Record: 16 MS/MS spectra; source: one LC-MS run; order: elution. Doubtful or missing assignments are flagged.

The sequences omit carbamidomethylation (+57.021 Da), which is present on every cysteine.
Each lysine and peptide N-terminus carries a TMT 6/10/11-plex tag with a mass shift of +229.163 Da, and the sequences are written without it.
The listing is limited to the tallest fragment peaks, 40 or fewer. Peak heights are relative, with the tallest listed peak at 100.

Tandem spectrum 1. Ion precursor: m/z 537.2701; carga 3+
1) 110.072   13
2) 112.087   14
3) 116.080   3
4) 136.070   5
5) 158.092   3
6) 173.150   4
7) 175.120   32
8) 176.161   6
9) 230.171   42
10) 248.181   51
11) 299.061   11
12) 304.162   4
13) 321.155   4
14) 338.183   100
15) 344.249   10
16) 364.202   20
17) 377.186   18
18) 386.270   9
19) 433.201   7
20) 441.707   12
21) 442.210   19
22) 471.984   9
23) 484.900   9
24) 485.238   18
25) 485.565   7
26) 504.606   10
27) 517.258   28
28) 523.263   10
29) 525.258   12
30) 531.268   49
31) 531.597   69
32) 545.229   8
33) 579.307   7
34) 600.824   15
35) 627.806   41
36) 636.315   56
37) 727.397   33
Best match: RPEDESGRDYR isolated at M+1, 0.99
Modifications: only the fixed ones
Species: Homo sapiens
Order taken from the database: P2-D4, S6-D9
Fragment assignments: 338.183 = y2; 636.315 = b9 2+; 230.171 = tag ion; 627.806 = b9-NH3 2+; 727.397 = b4; 175.120 = y1; 364.202 = b4 2+; 442.210 = y7 2+ isotope; 377.186 = y6 2+; 112.087 = imm R-NH3; 441.707 = y7 2+; 386.270 = b1; 321.155 = y2-NH3; 158.092 = y1-NH3

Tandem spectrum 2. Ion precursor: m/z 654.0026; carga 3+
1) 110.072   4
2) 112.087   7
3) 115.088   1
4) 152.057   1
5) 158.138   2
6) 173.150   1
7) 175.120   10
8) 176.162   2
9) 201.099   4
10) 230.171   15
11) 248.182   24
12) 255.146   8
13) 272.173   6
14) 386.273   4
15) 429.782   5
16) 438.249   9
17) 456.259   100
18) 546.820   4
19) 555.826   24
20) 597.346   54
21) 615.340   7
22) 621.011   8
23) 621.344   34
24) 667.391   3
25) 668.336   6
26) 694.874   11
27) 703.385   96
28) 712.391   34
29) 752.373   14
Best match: KDRHDT(+79.97)PDPSPR isolated at M+1, 0.99
Modifications: phosphorylation on T6
Species: Homo sapiens
Order taken from the database: K1-R3, H4-D5, P7-D8, P9-S10
Fragment assignments: 456.259 = y4; 703.385 = b8-H3PO4 2+; 597.346 = b6-H3PO4 2+; 621.344 = precursor-H3PO4 3+ isotope; 555.826 = b5 2+; 230.171 = tag ion; 752.373 = b8 2+; 175.120 = y1; 438.249 = y4-H2O; 255.146 = y2-NH3; 621.011 = precursor-H3PO4 3+; 112.087 = imm R-NH3; 272.173 = y2; 668.336 = y6; 429.782 = b3 2+; 546.820 = b5-H2O 2+; 110.072 = imm H

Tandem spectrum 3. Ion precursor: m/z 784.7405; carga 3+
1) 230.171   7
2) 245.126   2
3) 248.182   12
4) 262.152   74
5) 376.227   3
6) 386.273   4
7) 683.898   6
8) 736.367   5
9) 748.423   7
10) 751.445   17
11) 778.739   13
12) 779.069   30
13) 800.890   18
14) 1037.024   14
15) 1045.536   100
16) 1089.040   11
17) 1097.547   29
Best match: RLHDEKEETAGSYDSR isolated at M+1, 0.90
Modifications: only the fixed ones
Species: Homo sapiens
Order taken from the database: L2-D4, K6-E7, T9-D14, S15-R16
Fragment assignments: 1045.536 = b14 2+; 262.152 = y2; 779.069 = precursor-NH3 3+ isotope; 800.890 = y12 2+; 751.445 = b4; 1037.024 = b14-NH3 2+; 778.739 = precursor-NH3 3+; 230.171 = tag ion; 748.423 = b8 2+; 683.898 = b7 2+; 736.367 = y11 2+; 386.273 = b1; 376.227 = b4 2+; 245.126 = y2-NH3

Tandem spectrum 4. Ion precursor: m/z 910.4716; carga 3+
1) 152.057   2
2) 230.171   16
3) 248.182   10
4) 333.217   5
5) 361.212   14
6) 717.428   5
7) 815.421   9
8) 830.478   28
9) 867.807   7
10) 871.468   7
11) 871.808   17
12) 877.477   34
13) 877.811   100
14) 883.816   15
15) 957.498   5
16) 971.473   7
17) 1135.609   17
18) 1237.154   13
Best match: MPIEDSS(+79.97)PEKGREEAASK isolated at M+1, 0.55; alternatively MPIEDS(+79.97)SPEKGREEAASK isolated at M+1, 0.05
The doubt is over which residue is modified.
Fragment assignments for the first candidate: 877.811 = precursor-H3PO4 3+ isotope; 877.477 = precursor-H3PO4 3+; 830.478 = y11 2+; 1135.609 = y17-H3PO4 2+; 230.171 = tag ion; 361.212 = b1; 815.421 = b5; 971.473 = b7-H3PO4; 717.428 = y9 2+; 333.217 = a1; 957.498 = y13 2+

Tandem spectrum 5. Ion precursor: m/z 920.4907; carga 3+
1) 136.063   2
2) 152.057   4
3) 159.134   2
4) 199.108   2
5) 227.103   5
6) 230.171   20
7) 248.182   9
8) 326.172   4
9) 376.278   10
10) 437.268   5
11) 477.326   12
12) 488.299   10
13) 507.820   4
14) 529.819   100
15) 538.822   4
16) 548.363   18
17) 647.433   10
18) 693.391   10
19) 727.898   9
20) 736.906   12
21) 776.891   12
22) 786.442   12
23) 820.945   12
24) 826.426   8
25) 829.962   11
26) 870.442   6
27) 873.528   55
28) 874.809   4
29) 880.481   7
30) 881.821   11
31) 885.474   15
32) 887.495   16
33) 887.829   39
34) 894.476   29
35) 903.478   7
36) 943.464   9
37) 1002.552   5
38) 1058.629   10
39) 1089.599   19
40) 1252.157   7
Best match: TSKAET(+79.97)PTESVSEPEVATK isolated at M+1, 0.95
Modifications: phosphorylation on T6
Species: Homo sapiens
Order taken from the database: T1-E5, T6-V11, S12-E13, P14-E15
Fragment assignments: 529.819 = b6-H3PO4 2+; 873.528 = y6; 887.829 = precursor-H3PO4 3+ isotope; 894.476 = b13-H3PO4 2+; 230.171 = tag ion; 1089.599 = y8; 548.363 = y3; 887.495 = precursor-H3PO4 3+; 736.906 = b10-H3PO4 2+; 786.442 = b11-H3PO4 2+; 477.326 = y2; 776.891 = b10-H2O 2+; 829.962 = b12-H3PO4 2+; 1058.629 = b6-H3PO4; 647.433 = y4; 376.278 = y1; 693.391 = b9-H3PO4 2+; 488.299 = b5 2+; 943.464 = b13 2+; 826.426 = b11-H2O 2+; 437.268 = y6 2+; 227.103 = int(EP); 326.172 = int(PEV); 199.108 = int(PT)

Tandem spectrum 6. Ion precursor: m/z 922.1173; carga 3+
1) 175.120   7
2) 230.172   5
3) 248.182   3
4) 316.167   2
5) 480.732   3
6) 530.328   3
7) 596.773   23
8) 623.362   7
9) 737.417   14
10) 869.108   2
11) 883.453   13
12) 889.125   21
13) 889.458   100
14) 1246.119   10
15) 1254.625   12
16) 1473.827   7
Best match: LKTEEGEIDYS(+79.97)AEEGENRR isolated at M+1, 0.90
Modifications: phosphorylation on S11
Species: Homo sapiens
Order taken from the database: L1-E5, G6-E7, I8-D9, Y10-S11, A12-E14, G15-R18
Fragment assignments: 889.458 = precursor-H3PO4 3+ isotope; 596.773 = y10-H3PO4 2+; 889.125 = precursor-H3PO4 3+; 737.417 = b9 2+; 1246.119 = b18-H3PO4 2+; 1473.827 = b9; 623.362 = b7 2+; 175.120 = y1; 230.172 = tag ion; 480.732 = y8 2+; 530.328 = b5 2+; 316.167 = y5 2+

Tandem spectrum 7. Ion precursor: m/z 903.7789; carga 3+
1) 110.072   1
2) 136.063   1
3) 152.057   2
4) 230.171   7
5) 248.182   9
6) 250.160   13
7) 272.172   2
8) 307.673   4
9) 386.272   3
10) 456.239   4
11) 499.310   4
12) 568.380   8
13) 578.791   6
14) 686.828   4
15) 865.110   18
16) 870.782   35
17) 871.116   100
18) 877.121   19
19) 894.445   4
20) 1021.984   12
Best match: RVT(+79.97)WNLQESESSAPAEDRAPR isolated at M+1, 0.85
Modifications: phosphorylation on T3
Species: Homo sapiens
Order taken from the database: V2-T3, W4-E8, S9-E10, S11-A13, P14-E16, R18-A19, P20-R21
Fragment assignments: 871.116 = precursor-H3PO4 3+ isotope; 870.782 = precursor-H3PO4 3+; 250.160 = y4 2+; 1021.984 = y18 2+; 568.380 = b3-H3PO4; 230.171 = tag ion; 578.791 = y11 2+; 307.673 = y5 2+; 686.828 = y13 2+; 894.445 = y8-NH3; 499.310 = y4; 456.239 = y8 2+; 386.272 = b1; 272.172 = y2

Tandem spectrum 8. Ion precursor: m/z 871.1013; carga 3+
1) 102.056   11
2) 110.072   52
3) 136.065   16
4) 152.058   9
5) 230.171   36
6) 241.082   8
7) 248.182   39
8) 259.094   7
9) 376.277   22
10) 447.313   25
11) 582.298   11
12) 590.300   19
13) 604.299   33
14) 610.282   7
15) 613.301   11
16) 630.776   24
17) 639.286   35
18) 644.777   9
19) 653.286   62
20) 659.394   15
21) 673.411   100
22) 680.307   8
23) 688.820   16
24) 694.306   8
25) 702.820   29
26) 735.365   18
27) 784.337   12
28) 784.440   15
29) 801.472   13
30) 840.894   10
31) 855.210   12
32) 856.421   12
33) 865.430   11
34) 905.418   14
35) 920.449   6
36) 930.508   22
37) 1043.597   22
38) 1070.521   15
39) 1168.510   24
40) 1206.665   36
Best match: S(+79.97)NVCINGNHVYLEQPEAK isolated at M+1, 0.99
Modifications: phosphorylation on S1
Species: Homo sapiens
Order taken from the database: S1-V3, C4-N8, P15-E16
Fragment assignments: 673.411 = y4; 653.286 = b9 2+; 110.072 = imm H; 1206.665 = y8; 230.171 = tag ion; 604.299 = b9-H3PO4 2+; 702.820 = b10 2+; 447.313 = y2; 1168.510 = b8; 376.277 = y1; 1043.597 = y7; 930.508 = y6; 735.365 = b11-H3PO4 2+; 1070.521 = b8-H3PO4; 784.440 = y5-NH3; 905.418 = b13 2+; 801.472 = y5; 856.421 = b13-H3PO4 2+; 102.056 = imm E; 840.894 = b12 2+; 644.777 = b9-NH3 2+; 694.306 = b10-NH3 2+; 610.282 = b3; 920.449 = b14-H3PO4 2+

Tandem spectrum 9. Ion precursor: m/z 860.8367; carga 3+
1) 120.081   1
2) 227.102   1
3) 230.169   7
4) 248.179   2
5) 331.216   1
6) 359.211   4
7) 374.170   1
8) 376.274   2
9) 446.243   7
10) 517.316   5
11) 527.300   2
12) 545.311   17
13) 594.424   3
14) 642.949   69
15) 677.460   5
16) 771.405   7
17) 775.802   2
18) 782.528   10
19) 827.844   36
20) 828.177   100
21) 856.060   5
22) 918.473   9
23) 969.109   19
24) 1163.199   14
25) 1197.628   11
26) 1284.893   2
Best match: ESVPEFPLS(+79.97)PPKKK isolated at M+1, 0.99
Modifications: phosphorylation on S9
Species: Homo sapiens
Order taken from the database: P4-E5, P7-S9, P11-K13
Fragment assignments: 828.177 = precursor-H3PO4 3+ isotope; 642.949 = y5 2+; 827.844 = precursor-H3PO4 3+; 969.109 = y11-H3PO4 2+; 545.311 = b3; 1197.628 = b9-H3PO4; 782.528 = y8-H3PO4 2+; 918.473 = b6; 771.405 = b5; 446.243 = b2; 230.169 = tag ion; 677.460 = y6-H3PO4 2+; 517.316 = a3; 856.060 = y9-H3PO4 2+; 359.211 = b1; 594.424 = y4 2+; 527.300 = b3-H2O; 376.274 = y1; 1284.893 = y5; 120.081 = imm F; 331.216 = a1; 227.102 = int(PE); 374.170 = int(PEF)

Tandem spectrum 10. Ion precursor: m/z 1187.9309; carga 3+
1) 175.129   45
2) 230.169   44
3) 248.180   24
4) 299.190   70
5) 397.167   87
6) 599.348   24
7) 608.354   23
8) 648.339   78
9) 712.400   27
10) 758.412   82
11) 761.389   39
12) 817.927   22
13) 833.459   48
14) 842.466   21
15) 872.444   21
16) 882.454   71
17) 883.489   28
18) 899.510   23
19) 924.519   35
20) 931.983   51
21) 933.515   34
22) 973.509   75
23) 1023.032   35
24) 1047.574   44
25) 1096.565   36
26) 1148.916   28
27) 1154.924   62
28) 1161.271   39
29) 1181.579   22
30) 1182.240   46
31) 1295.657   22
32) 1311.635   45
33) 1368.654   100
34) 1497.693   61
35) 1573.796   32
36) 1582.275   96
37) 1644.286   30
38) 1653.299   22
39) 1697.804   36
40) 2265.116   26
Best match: S(+79.97)PGSNSKVPEIEVTVEGPNNNNPQTSAVR isolated at M+2, 0.90
Modifications: phosphorylation on S1
Species: Homo sapiens
Order taken from the database: P2-V8, P9-E10, T14-V15, P18-N21, P23-R29
Fragment assignments: 1368.654 = y13; 397.167 = b1; 758.412 = y7; 648.339 = b8 2+; 973.509 = b14-H2O 2+; 882.454 = b12 2+; 1497.693 = y14; 931.983 = b13 2+; 833.459 = b12-H3PO4 2+; 1311.635 = y12; 1047.574 = b16-H3PO4 2+; 230.169 = tag ion; 761.389 = b10 2+; 1096.565 = b16 2+; 1697.804 = y16; 1023.032 = b15-H2O 2+; 933.515 = b14-H3PO4 2+; 1573.796 = y28-NH3 2+; 712.400 = b10-H3PO4 2+; 2265.116 = y21; 599.348 = b8-H3PO4 2+; 1295.657 = b8; 1181.579 = precursor-NH3 3+; 817.927 = b11 2+; 872.444 = y8

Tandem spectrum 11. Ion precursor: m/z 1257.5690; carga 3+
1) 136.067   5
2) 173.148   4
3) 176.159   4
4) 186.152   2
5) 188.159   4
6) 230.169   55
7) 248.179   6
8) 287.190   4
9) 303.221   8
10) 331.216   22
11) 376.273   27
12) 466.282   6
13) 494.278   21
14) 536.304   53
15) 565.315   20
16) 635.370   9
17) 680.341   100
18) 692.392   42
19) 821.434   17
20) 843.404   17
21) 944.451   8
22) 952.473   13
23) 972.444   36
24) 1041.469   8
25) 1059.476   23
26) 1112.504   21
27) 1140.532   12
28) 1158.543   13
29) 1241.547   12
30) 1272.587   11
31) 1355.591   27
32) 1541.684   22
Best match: TYADYESVNECMEGVCKM(+15.99)Y(+79.97)EEHLK isolated at M+2, 0.45; alternatively TYADYESVNECM(+15.99)EGVCKMY(+79.97)EEHLK isolated at M+2, 0.45
The doubt is over which residue is modified.
Species: Homo sapiens
Fragment assignments for the first candidate: 680.341 = b4; 230.169 = tag ion; 972.444 = b6; 1355.591 = y17 2+; 376.273 = y1; 1059.476 = b7; 331.216 = b1; 494.278 = b2; 565.315 = b3; 843.404 = b5; 1158.543 = b8; 1140.532 = b8-H2O; 1272.587 = b9; 944.451 = a6; 1041.469 = b7-H2O; 303.221 = a1; 466.282 = a2

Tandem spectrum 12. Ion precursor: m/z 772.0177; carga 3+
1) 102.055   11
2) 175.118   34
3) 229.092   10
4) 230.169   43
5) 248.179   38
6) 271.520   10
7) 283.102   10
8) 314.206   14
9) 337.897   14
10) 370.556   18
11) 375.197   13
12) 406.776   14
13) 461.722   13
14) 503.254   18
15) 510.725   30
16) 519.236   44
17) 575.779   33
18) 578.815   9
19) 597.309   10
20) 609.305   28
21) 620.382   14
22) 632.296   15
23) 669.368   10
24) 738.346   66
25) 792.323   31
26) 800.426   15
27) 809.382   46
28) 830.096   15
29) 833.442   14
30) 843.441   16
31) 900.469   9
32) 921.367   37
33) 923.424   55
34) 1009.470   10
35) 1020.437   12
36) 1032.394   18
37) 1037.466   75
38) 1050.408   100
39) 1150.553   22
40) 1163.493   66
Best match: YSEEANNLIEECEQAER isolated at M+1, 0.90
Modifications: only the fixed ones
Order taken from the database: Y1-E3, A15-E16
Fragment assignments: 1050.408 = y8; 1037.466 = b7; 738.346 = b4; 1163.493 = y9; 923.424 = b6; 809.382 = b5; 230.169 = tag ion; 921.367 = y7; 175.118 = y1; 792.323 = y6; 609.305 = b3; 1150.553 = b8; 503.254 = y4; 1032.394 = y8-H2O; 632.296 = y5; 375.197 = y3; 1020.437 = b7-NH3; 102.055 = imm E; 1009.470 = a7; 229.092 = int(NN)

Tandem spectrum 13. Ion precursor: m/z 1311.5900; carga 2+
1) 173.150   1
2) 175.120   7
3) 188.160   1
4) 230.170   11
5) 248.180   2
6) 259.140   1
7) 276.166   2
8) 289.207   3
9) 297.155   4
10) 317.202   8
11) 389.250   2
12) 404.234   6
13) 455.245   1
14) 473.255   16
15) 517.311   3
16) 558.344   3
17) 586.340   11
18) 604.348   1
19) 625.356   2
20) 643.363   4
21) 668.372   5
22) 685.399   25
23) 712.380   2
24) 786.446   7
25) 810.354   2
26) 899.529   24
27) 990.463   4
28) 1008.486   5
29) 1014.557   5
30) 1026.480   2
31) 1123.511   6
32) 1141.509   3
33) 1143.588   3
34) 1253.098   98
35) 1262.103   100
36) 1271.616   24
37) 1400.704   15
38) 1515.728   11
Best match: SSS(+79.97)LGSYDDEQEDLTPAQLTR isolated at M+1, 0.85; alternatively SSSLGS(+79.97)YDDEQEDLTPAQLTR isolated at M+1, 0.10
The doubt is over which residue is modified.
Modifications: phosphorylation on S3
Species: Homo sapiens
Order taken from the database: S3-D8, E10-E12, P16-A17
Fragment assignments for the first candidate: 1262.103 = precursor-H3PO4 2+; 685.399 = y6; 899.529 = y8; 473.255 = b3-H3PO4; 1400.704 = y12; 230.170 = tag ion; 586.340 = b4-H3PO4; 1515.728 = y13; 317.202 = b1; 786.446 = y7; 175.120 = y1; 404.234 = b2; 1123.511 = b9-H3PO4; 1014.557 = y9; 1008.486 = b8-H3PO4; 668.372 = y6-NH3; 643.363 = b5-H3PO4; 297.155 = int(PAQ); 289.207 = a1; 517.311 = y4; 389.250 = y3; 276.166 = y2; 810.354 = b6-H2O; 259.140 = y2-NH3

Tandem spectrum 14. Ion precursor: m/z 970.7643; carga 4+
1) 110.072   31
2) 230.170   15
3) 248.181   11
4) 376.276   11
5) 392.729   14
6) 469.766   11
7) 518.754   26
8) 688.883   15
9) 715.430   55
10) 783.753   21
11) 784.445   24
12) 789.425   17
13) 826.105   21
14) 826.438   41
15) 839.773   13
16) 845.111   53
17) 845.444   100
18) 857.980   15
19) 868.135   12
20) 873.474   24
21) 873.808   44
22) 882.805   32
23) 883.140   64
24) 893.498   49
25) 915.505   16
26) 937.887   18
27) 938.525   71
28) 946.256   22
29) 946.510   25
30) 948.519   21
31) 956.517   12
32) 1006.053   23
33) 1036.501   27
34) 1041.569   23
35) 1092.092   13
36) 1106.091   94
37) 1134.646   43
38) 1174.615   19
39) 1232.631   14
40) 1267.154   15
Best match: MALLQEFASRPLGAAPQAEHQGLPVPGS(+79.97)PGGQK isolated at M+2, 0.90
Modifications: phosphorylation on S28
Species: Homo sapiens
Order taken from the database: M1-R10, P11-A14, P16-Q17, P24-V25, P26-S28, P29-Q32
Fragment assignments: 845.444 = b22 3+ isotope; 1106.091 = b19 2+; 938.525 = y8-H3PO4; 883.140 = b23 3+ isotope; 715.430 = y5; 845.111 = b22 3+; 893.498 = b15 2+; 1134.646 = y10-H3PO4; 826.438 = b21 3+ isotope; 882.805 = b23 3+; 110.072 = imm H; 1036.501 = y8; 518.754 = y8 2+; 784.445 = y6-H3PO4; 1006.053 = b17 2+; 1041.569 = b18 2+; 826.105 = b21 3+; 1174.615 = b20 2+; 857.980 = b14 2+; 688.883 = b10 2+; 1267.154 = b22 2+; 230.170 = tag ion; 392.729 = y6-H3PO4 2+; 1232.631 = y10; 469.766 = y8-H3PO4 2+; 376.276 = y1

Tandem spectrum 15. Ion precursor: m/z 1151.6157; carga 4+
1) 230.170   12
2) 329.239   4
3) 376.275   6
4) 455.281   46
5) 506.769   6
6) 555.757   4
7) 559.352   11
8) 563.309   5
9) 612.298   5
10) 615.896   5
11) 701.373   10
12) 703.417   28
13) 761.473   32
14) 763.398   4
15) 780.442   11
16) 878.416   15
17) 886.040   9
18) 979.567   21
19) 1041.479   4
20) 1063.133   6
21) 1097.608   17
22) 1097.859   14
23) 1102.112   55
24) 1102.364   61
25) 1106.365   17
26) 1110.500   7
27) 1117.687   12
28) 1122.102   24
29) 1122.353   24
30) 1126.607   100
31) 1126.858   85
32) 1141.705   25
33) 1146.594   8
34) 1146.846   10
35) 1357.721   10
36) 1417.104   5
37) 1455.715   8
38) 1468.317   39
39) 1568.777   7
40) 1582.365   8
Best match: VGS(+79.97)PLDYSLVDLPSTNGQS(+79.97)PGKAIENLIGKPTEK isolated at M+2, 0.50; alternatively VGS(+79.97)PLDYSLVDLPS(+79.97)TNGQSPGKAIENLIGKPTEK isolated at M+2, 0.15; alternatively VGS(+79.97)PLDYSLVDLPS(+79.97)TN(+0.98)GQSPGKAIENLIGKPTEK isolated at M+1, 0.10; alternatively VGS(+79.97)PLDYS(+79.97)LVDLPSTNGQSPGKAIENLIGKPTEK isolated at M+2, 0.05
Species: Homo sapiens
Fragment assignments for the first candidate: 1126.607 = precursor-H3PO4 4+; 1126.858 = precursor-H3PO4 4+ isotope; 455.281 = b3-H3PO4; 761.473 = y15 3+; 703.417 = y4; 1141.705 = y15 2+; 878.416 = b6; 1117.687 = y6; 230.170 = tag ion; 559.352 = y6 2+; 780.442 = b6-H3PO4; 1146.846 = precursor-NH3 4+; 1357.721 = b11-H3PO4; 886.040 = y12 2+; 1568.777 = b12; 1110.500 = b8-H2O; 376.275 = y1; 615.896 = y7 2+; 329.239 = b1; 1041.479 = b7; 763.398 = b5

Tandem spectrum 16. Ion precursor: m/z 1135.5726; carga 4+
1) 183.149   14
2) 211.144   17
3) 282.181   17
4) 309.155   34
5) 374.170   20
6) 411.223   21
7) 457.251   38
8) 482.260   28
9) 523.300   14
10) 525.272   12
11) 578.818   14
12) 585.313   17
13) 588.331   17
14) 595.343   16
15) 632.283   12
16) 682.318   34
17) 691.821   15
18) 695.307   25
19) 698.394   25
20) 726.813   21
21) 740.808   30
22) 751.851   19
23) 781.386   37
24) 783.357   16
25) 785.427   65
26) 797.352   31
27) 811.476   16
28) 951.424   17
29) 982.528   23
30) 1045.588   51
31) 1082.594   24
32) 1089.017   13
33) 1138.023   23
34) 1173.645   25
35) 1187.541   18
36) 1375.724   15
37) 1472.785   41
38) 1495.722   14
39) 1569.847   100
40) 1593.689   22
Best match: RSDS(+79.97)M(+15.99)TFLGCIPPNPFEVPLAEAIPLADQPHLLQPNAR isolated at M+2, 0.45; alternatively RSDSM(+15.99)T(+79.97)FLGCIPPNPFEVPLAEAIPLADQPHLLQPNAR isolated at M+2, 0.40
The doubt is over which residue is modified.
Species: Homo sapiens
Fragment assignments for the first candidate: 1569.847 = y14; 785.427 = y14 2+; 1045.588 = y9; 1472.785 = y13; 457.251 = y4; 309.155 = int(PPN); 682.318 = int(PPNPFE); 797.352 = b11 2+; 740.808 = b10 2+; 482.260 = int(PLAEA); 698.394 = y6; 1173.645 = y10; 1082.594 = y20 2+; 1593.689 = b11; 411.223 = int(PLAE); 374.170 = int(PFE); 1187.541 = b18 2+; 951.424 = b14 2+; 282.181 = int(PLA); 588.331 = b3; 211.144 = int(IP); 585.313 = y5; 811.476 = y7; 595.343 = int(PLAEAI); 1375.724 = y25 2+; 691.821 = b10-H3PO4 2+; 578.818 = y10-NH3 2+; 523.300 = y9 2+; 183.149 = int(IP-CO); 1495.722 = b11-H3PO4; 1089.017 = b17-H3PO4 2+; 632.283 = b8 2+

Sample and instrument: organism=Homo sapiens. The sample: strain: NCI-H1155; material: cells; health: lung cancer cell line; dose: 1 µM; time: 3 h; extract: IMAC phosphopeptide enrichment; tmt channels: DMSO vehicle, foretinib, cabozantinib (duplicates each). Digest: trypsin. Analysis was carried out on Q Exactive.